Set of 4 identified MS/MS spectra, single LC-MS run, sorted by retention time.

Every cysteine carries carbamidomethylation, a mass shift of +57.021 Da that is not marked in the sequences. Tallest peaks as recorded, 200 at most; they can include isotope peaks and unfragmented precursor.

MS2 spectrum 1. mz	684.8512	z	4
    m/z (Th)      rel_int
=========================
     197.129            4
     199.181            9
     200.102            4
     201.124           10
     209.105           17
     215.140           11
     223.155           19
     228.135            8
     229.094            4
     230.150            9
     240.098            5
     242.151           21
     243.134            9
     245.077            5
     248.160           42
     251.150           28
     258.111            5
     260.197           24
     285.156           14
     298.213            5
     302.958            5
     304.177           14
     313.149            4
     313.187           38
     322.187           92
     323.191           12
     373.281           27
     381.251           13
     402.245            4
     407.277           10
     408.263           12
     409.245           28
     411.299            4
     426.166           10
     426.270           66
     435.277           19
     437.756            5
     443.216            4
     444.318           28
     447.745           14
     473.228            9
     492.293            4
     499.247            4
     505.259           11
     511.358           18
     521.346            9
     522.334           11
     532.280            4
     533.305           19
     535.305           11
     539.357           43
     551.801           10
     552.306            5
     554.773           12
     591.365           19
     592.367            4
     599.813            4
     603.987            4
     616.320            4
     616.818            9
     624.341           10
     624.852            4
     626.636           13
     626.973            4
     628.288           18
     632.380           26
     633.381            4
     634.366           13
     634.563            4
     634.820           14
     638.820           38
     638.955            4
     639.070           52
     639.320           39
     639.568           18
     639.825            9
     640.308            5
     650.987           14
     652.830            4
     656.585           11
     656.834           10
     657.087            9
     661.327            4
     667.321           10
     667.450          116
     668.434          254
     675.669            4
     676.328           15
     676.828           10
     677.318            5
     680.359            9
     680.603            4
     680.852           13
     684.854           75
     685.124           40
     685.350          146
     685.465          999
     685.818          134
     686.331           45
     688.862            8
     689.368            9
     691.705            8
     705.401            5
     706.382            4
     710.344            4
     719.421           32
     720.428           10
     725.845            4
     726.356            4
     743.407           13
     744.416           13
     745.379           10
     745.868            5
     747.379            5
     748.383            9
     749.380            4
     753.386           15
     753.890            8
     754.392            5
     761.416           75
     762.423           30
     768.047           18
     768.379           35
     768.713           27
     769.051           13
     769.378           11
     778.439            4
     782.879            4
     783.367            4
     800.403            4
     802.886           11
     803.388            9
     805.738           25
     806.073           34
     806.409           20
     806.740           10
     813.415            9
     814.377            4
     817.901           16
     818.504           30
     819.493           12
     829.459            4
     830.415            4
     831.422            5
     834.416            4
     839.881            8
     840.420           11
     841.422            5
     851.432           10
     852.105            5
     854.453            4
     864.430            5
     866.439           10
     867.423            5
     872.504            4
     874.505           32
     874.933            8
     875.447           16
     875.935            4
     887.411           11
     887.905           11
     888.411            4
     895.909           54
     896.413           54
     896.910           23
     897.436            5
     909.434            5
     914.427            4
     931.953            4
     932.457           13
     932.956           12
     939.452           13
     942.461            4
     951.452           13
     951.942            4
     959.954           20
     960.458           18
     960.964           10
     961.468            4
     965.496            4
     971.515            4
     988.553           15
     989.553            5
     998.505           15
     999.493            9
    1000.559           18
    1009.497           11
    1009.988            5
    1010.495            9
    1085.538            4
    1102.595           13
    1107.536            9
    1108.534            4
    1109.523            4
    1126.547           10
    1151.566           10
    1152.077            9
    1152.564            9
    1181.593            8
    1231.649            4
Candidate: LAHLGVQVKGEDEEENNLEVRETK
Certainty: 99%
Calculated monoisotopic mass: 2735.3726 Da
Precursor neutral mass: 2735.376 Da
Explained peaks: 230.150: y2-H2O+, 248.160: y2+, 285.156: int(GVQ), 304.177: b3-H2O+, 322.187: b3+, 323.191: b3+ M+1, 407.277: a4+, 435.277: b4+, 437.756: y7++, 492.293: b5+, 533.305: y4+, 551.801: y9++, 552.306: y9++ M+1, 591.365: b6+, 592.367: b6+ M+1, 616.320: y10++, 624.341: b12++, 632.380: y5+, 633.381: y5+ M+1, 638.820: y22++++, 639.070: y22++++ M+1, 639.320: y22++++ M+2, 639.568: y22++++ M+3, 640.308: y16+++, 656.585: y23++++, 656.834: y23++++ M+1, 657.087: y23++++ M+2, 680.359: parent-H2O++++, 680.603: parent-NH3++++, 680.852: y11++, 684.854: parent++++, 688.862: b13++, 689.368: b13++ M+1, 719.421: b7+, 720.428: b7+ M+1, 743.407: y6-H2O+, 745.379: y12++, 753.386: b14++, 753.890: b14++ M+1, 754.392: b14++ M+2, 761.416: y6+, 762.423: y6+ M+1, 768.047: y20+++, 768.379: y20+++ M+1, 768.713: y20+++ M+2, 769.051: y20+++ M+3, 802.886: y13++, 803.388: y13++ M+1, 805.738: y21+++, 806.073: y21+++ M+1, 806.409: y21+++ M+2, 806.740: y21+++ M+3, 817.901: b15++, 818.504: b8+, 830.415: b22+++, 851.432: y22+++, 874.505: y7+, 874.933: b16++, 887.411: y15-NH3++, 895.909: y15++, 896.413: y15++ M+1, 896.910: y15++ M+2, 931.953: b17++, 951.452: y16-NH3++, 959.954: y16++, 960.458: y16++ M+1, 960.964: y16++ M+2, 961.468: y16++ M+3, 971.515: y8-NH3+, 988.553: y8+, 989.553: y8+ M+1, 1009.497: y17++, 1102.595: y9+, 1151.566: y20++, 1152.077: y20++ M+1, 1231.649: y10+

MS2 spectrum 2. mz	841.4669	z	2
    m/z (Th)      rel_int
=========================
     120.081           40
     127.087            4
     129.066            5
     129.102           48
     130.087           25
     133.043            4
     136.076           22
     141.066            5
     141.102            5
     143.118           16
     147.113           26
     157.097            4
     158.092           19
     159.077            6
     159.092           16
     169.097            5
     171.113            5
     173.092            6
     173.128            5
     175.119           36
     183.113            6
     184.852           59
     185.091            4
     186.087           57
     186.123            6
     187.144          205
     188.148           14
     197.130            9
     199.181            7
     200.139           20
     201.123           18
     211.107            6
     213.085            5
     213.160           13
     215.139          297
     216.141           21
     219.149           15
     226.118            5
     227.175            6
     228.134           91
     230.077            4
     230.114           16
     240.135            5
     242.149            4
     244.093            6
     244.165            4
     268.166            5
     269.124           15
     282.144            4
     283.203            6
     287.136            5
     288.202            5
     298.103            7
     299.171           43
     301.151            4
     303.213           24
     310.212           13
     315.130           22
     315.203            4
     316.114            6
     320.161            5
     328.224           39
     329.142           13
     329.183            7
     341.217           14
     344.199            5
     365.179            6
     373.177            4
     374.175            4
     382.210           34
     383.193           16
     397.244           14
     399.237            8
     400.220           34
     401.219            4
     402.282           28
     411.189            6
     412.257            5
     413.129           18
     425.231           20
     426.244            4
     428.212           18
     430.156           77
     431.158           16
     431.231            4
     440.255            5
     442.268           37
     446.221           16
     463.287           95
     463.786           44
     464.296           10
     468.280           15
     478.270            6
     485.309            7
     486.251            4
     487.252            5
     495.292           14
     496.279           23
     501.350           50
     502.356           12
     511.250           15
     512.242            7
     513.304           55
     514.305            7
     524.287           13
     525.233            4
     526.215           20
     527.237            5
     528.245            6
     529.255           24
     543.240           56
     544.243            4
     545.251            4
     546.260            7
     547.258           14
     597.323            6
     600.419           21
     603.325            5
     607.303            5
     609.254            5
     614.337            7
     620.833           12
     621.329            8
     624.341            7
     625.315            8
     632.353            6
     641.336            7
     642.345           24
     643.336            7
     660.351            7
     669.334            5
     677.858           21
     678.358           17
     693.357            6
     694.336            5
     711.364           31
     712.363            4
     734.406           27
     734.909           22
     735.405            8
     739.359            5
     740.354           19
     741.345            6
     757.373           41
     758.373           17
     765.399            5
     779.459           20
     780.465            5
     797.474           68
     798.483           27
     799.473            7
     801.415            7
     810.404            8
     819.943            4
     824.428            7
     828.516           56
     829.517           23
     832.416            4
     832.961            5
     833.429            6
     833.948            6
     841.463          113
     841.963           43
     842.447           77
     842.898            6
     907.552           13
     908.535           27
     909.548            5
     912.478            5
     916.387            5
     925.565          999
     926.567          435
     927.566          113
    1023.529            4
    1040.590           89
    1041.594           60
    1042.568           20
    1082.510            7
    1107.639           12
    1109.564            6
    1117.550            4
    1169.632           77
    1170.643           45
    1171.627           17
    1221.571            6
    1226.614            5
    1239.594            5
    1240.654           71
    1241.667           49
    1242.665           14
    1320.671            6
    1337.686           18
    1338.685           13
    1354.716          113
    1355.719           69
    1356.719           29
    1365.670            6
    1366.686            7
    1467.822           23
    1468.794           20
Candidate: TLINAEDPPMVVVRK
Certainty: 99%
Calculated monoisotopic mass: 1680.9233 Da
Precursor neutral mass: 1680.919 Da
Explained peaks: 129.102: y1-H2O+, 130.087: y1-NH3+, 147.113: y1+, 158.092: int(NA-CO), 185.091: int(DP-CO), 186.087: int(NA), 187.144: a2+, 188.148: a2+ M+1, 197.130: b2-H2O+, 199.181: int(LI-CO), 200.139: int(IN-CO), 213.085: int(DP), 215.139: b2+, 216.141: b2+ M+1, 227.175: int(LI), 228.134: int(IN), 298.103: int(AED-H2O), 299.171: int(INA), 303.213: y2+, 310.212: b3-H2O+, 315.130: int(NAE), 316.114: int(AED), 328.224: b3+, 341.217: int(LIN), 402.282: y3+, 412.257: int(LINA), 428.212: int(INAE), 430.156: int(NAED), 431.158: int(NAED) M+1, 442.268: b4+, 463.287: y8++, 463.786: y8++ M+1, 485.309: a5+, 495.292: b5-H2O+, 496.279: b5-NH3+, 501.350: y4+, 502.356: y4+ M+1, 513.304: b5+, 514.305: b5+ M+1, 524.287: int(PPMVV), 600.419: y5+, 620.833: y11++, 621.329: y11++ M+1, 624.341: b6-H2O+, 625.315: b6-NH3+, 642.345: b6+, 677.858: y12++, 678.358: y12++ M+1, 734.406: y13++, 734.909: y13++ M+1, 735.405: y13++ M+2, 739.359: b7-H2O+, 740.354: b7-NH3+, 757.373: b7+, 758.373: b7+ M+1, 828.516: y7+, 829.517: y7+ M+1, 832.961: parent-NH3++, 908.535: y8-NH3+, 925.565: y8+, 926.567: y8+ M+1, 927.566: y8+ M+2, 1040.590: y9+, 1041.594: y9+ M+1, 1082.510: b10+, 1169.632: y10+, 1170.643: y10+ M+1, 1337.686: y12-NH3+, 1338.685: y12-NH3+ M+1, 1354.716: y12+, 1355.719: y12+ M+1, 1356.719: y12+ M+2

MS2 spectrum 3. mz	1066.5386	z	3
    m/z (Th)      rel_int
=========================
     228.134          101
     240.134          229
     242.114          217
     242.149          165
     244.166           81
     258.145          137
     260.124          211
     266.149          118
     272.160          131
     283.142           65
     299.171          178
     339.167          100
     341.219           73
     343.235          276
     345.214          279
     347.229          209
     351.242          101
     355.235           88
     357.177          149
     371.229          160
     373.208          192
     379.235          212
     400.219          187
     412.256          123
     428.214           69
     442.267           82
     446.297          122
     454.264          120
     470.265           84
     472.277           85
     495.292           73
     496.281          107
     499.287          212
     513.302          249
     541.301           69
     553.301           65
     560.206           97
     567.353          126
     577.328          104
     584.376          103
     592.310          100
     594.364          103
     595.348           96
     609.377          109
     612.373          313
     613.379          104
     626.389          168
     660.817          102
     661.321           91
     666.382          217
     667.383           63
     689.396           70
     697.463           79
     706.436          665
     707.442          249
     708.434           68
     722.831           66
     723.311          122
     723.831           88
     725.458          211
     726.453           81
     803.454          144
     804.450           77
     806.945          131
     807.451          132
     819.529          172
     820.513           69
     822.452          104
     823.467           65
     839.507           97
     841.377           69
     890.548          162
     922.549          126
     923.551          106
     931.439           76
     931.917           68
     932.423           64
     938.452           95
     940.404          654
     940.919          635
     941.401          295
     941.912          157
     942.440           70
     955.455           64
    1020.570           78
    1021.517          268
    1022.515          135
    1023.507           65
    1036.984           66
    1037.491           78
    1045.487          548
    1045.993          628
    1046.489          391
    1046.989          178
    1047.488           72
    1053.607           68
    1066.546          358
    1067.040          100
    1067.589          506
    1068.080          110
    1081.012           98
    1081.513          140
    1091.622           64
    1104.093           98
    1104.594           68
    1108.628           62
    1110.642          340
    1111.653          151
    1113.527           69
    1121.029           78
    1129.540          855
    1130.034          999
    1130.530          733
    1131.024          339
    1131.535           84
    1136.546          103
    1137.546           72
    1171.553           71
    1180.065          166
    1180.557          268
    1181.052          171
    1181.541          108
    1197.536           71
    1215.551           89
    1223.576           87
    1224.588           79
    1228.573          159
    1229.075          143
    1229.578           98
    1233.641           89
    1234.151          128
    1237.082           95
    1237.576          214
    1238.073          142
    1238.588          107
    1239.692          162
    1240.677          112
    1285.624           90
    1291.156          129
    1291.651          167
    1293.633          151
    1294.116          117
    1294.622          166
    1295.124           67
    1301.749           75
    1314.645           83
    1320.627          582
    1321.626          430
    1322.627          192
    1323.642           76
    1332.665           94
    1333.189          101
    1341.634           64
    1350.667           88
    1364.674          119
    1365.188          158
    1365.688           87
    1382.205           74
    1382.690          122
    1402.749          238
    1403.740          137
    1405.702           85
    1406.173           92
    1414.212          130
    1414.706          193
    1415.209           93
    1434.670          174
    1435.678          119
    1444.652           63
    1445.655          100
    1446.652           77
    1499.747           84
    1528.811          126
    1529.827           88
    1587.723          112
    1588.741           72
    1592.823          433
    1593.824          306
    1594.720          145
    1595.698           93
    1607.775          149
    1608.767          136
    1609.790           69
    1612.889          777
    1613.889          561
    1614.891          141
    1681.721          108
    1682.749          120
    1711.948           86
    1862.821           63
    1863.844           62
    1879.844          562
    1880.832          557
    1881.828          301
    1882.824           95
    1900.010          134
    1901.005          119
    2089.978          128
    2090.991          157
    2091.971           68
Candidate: VTGIQLLNTPAPLPTSCNPSDMSHGYVTVK
Certainty: 99%
Calculated monoisotopic mass: 3196.5897 Da
Precursor neutral mass: 3196.594 Da
Explained peaks: 228.134: int(LN), 240.134: b3-H2O+, 242.149: int(IQ), 258.145: b3+, 266.149: int(PAP), 272.160: int(TGI), 299.171: int(GIQ), 341.219: int(LLN), 343.235: a4+, 347.229: y3+, 355.235: int(IQL), 371.229: b4+, 379.235: int(PAPL), 400.219: int(TGIQ), 412.256: int(GIQL), 442.267: int(LLNT), 446.297: y4+, 496.281: int(PLPTS), 499.287: b5+, 584.376: a6+, 594.364: b6-H2O+, 595.348: b6-NH3+, 612.373: b6+, 613.379: b6+ M+1, 660.817: y12++, 661.321: y12++ M+1, 666.382: y6+, 667.383: y6+ M+1, 697.463: a7+, 708.434: b7-NH3+, 725.458: b7+, 803.454: y7+, 804.450: y7+ M+1, 839.507: b8+, 841.377: y15++, 922.549: b9-H2O+, 923.551: b9-H2O+ M+1, 931.917: y17-NH3++, 932.423: y17-NH3++ M+1, 940.404: y17++, 1020.570: b10-NH3+, 1021.517: y9+, 1022.515: y9+ M+1, 1036.984: y19-NH3++, 1037.491: y19-NH3++ M+1, 1045.487: y19++, 1045.993: y19++ M+1, 1046.489: y19++ M+2, 1046.989: y19++ M+3, 1066.546: parent+++, 1081.012: y20++, 1081.513: y20++ M+1, 1091.622: b11-NH3+, 1108.628: b11+, 1121.029: y21-NH3++, 1129.540: y21++, 1130.034: y21++ M+1, 1130.530: y21++ M+2, 1131.024: y21++ M+3, 1136.546: y10+, 1137.546: y10+ M+1, 1171.553: y22-NH3++, 1180.065: y22++, 1180.557: y22++ M+1, 1181.052: y22++ M+2, 1223.576: y11+, 1224.588: y11+ M+1, 1228.573: y23-NH3++, 1229.075: y23-NH3++ M+1, 1229.578: y23-NH3++ M+2, 1237.082: y23++, 1237.576: y23++ M+1, 1238.073: y23++ M+2, 1293.633: y24++, 1301.749: b13-NH3+, 1320.627: y12+, 1321.626: y12+ M+1, 1322.627: y12+ M+2, 1341.634: y25-NH3++, 1405.702: y26-NH3++, 1414.212: y26++, 1414.706: y26++ M+1, 1415.209: y26++ M+2, 1434.670: y13+, 1435.678: y13+ M+1, 1594.720: y14+, 1681.721: y15+, 1862.821: y17-NH3+, 1879.844: y17+, 1880.832: y17+ M+1, 1881.828: y17+ M+2, 1882.824: y17+ M+3, 2089.978: y19+, 2090.991: y19+ M+1

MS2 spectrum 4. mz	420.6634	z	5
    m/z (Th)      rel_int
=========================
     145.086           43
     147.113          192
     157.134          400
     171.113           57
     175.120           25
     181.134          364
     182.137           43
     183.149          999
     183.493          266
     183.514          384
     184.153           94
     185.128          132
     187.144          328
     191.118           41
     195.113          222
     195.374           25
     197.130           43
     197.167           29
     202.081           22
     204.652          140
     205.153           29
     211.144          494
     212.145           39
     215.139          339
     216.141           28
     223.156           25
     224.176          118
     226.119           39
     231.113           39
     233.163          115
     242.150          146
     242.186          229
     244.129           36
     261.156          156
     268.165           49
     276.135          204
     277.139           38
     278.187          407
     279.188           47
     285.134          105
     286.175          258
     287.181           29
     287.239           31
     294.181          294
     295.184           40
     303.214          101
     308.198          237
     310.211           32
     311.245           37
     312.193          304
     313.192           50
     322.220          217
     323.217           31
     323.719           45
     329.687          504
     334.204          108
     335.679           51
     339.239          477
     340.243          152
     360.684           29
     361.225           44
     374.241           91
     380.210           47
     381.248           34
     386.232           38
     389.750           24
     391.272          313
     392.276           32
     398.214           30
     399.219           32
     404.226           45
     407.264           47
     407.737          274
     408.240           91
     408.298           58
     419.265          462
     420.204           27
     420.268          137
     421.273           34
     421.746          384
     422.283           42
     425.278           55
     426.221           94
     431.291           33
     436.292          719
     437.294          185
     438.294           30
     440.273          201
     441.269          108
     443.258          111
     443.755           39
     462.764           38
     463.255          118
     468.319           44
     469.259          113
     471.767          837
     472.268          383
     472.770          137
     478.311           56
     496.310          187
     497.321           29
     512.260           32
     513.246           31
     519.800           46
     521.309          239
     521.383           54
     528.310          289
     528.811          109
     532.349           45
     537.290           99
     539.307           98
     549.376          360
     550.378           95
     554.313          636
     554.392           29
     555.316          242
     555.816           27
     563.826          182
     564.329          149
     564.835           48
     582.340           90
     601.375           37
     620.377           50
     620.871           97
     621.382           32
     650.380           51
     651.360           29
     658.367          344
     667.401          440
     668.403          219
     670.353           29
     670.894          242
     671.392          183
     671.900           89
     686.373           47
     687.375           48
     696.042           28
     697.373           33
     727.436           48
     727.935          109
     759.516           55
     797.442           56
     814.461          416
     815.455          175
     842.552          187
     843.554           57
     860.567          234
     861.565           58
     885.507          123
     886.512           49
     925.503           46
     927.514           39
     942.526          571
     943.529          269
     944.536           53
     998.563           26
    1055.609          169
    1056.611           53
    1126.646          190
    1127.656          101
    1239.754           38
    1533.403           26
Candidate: KLPPLPLTLALGAFLNHRK
Certainty: 99%
Calculated monoisotopic mass: 2098.2779 Da
Precursor neutral mass: 2098.281 Da
Explained peaks: 147.113: y1+, 157.134: int(LA-CO), 171.113: int(LG), 183.149: int(LP-CO), 184.153: int(LP-CO) M+1, 185.128: int(LA), 187.144: int(LT-CO), 195.113: int(PP), 197.130: int(LT-H2O), 211.144: int(LP), 212.145: int(LP) M+1, 215.139: int(LT), 216.141: int(LT) M+1, 224.176: b2-H2O+, 242.150: int(ALG), 242.186: b2+, 268.165: int(TLA-H2O), 276.135: int(GAF), 277.139: int(GAF) M+1, 286.175: int(TLA), 287.181: int(TLA) M+1, 294.181: int(PLT-H2O), 295.184: int(PLT-H2O) M+1, 303.214: y2+, 308.198: int(LPP), 311.245: a3+, 312.193: int(PLT), 323.719: b6++, 334.204: y5++, 339.239: b3+, 340.243: b3+ M+1, 399.219: y6-NH3++, 407.737: y6++, 408.240: y6++ M+1, 408.298: a4+, 425.278: int(LPLT), 436.292: b4+, 437.294: b4+ M+1, 438.294: b4+ M+2, 440.273: y3+, 443.258: y7++, 463.255: y8-NH3++, 471.767: y8++, 472.268: y8++ M+1, 472.770: y8++ M+2, 496.310: int(PLTLA), 512.260: int(FLNH), 519.800: y9-NH3++, 521.383: a5+, 528.310: y9++, 528.811: y9++ M+1, 532.349: b5-NH3+, 537.290: y4-NH3+, 549.376: b5+, 550.378: b5+ M+1, 554.313: y4+, 555.316: y4+ M+1, 563.826: y10++, 564.329: y10++ M+1, 564.835: y10++ M+2, 620.377: y11++, 650.380: y5-NH3+, 667.401: y5+, 668.403: y5+ M+1, 670.894: y12++, 671.392: y12++ M+1, 671.900: y12++ M+2, 727.436: y13++, 759.516: b7+, 797.442: y6-NH3+, 814.461: y6+, 842.552: b8-H2O+, 843.554: b8-H2O+ M+1, 860.567: b8+, 861.565: b8+ M+1, 885.507: y7+, 886.512: y7+ M+1, 925.503: y8-NH3+, 942.526: y8+, 943.529: y8+ M+1, 944.536: y8+ M+2, 1055.609: y9+, 1056.611: y9+ M+1, 1126.646: y10+, 1127.656: y10+ M+1

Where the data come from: Taxon: Homo sapiens. Experimental condition: material: high-grade serous ovarian tumour tissue; clinical group: high-grade serous ovarian cancer. Proteins were proteolysed with trypsin. Precursor fragmentation: HCD.